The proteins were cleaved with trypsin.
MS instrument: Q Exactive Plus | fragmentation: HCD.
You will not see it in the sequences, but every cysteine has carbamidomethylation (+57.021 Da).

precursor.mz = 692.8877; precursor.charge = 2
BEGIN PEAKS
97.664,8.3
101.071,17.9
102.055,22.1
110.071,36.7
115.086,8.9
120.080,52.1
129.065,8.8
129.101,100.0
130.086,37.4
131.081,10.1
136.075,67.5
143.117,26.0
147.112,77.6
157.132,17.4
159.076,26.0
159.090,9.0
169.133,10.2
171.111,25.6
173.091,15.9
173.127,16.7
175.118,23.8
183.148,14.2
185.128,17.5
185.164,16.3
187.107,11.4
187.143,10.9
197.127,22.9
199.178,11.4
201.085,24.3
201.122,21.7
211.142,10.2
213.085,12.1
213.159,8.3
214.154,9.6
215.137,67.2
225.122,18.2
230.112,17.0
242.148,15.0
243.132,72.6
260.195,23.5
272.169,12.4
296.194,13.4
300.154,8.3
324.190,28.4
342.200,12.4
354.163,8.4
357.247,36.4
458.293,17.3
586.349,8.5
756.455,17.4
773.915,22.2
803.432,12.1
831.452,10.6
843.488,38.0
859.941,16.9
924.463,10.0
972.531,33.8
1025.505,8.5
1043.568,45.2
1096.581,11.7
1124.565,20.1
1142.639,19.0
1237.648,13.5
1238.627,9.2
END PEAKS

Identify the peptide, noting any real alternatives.
Q(deam)LVAESGIQTPIK (98%)

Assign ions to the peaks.
147.11 is y1; 260.20 is y2; 357.25 is y3; 458.29 is y4; 586.35 is y5; 756.46 is y7; 843.49 is y8; 972.53 is y9; 1043.57 is y10; 1142.64 is y11; 243.13 is b2; 342.20 is b3; 129.10 is y1-18; 130.09 is y1-17; 225.12 is b2-18; 324.19 is b3-18; 102.06 is a1; 215.14 is a2; 300.15 is int. VAE; 101.07 is imm(Q)

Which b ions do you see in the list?
b2 and b3.